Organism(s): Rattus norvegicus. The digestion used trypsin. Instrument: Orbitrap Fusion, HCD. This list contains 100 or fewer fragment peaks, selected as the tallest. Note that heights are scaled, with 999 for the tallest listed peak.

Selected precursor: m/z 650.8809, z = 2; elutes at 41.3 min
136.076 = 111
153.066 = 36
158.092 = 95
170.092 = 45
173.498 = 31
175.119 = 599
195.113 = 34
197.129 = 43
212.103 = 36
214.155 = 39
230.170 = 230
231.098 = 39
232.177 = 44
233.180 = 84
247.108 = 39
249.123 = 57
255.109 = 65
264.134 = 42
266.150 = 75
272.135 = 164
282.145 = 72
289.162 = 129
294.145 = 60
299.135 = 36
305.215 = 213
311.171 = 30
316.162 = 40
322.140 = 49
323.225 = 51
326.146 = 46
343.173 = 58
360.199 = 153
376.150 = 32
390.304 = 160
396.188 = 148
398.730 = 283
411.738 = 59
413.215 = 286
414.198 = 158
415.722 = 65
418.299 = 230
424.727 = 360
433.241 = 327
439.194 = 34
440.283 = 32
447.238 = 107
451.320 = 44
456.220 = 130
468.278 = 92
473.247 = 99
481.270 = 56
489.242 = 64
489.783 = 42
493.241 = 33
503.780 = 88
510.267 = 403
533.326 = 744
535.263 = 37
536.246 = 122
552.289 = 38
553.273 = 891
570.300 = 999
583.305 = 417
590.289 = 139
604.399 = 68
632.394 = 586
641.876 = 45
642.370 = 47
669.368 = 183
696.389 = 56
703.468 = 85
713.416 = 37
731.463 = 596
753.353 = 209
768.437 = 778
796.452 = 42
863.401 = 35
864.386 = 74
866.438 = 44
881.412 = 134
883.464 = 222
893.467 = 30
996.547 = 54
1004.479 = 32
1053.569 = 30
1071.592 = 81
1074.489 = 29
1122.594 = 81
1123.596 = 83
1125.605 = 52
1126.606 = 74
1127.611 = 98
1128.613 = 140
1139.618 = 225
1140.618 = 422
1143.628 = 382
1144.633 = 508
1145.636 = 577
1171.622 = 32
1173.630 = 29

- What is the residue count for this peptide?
  Its length is 9 residues.

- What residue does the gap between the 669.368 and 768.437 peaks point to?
  It works out to 99.069, which fits valine (V) (residue mass 99.068).

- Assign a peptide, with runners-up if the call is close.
  (tmtpro)-LDVVPPSNR
Estimated probability: 99%

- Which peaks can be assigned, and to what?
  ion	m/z
y1-NH3	158.09
y1	175.12
internal PP	195.11
internal VP	197.13
internal PPS-H2O	264.13
y2-NH3	272.14
internal PPS	282.15
y2	289.16
internal PSN	299.14
tag ion	305.22
a1	390.30
internal PPSN	396.19
b1	418.30
y4-NH3	456.22
y4	473.25
b2	533.33
y5-H2O	552.29
y5-NH3	553.27
y5	570.30
a3	604.40
b3	632.39
precursor-H2O^2+	641.88
precursor-NH3^2+	642.37
y6	669.37
a4	703.47
b4	731.46
y7	768.44
y8-NH3	866.44
y8	883.46

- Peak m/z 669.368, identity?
  Assignment for m/z 669.368: y6, i.e. the last 6 residues (VPPSNR), charge 1+.

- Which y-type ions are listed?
  y1, y2, y4, y5, y6, y7 and y8.

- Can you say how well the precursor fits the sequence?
  A theoretical m/z of 650.8808 puts the error at +0.1 ppm.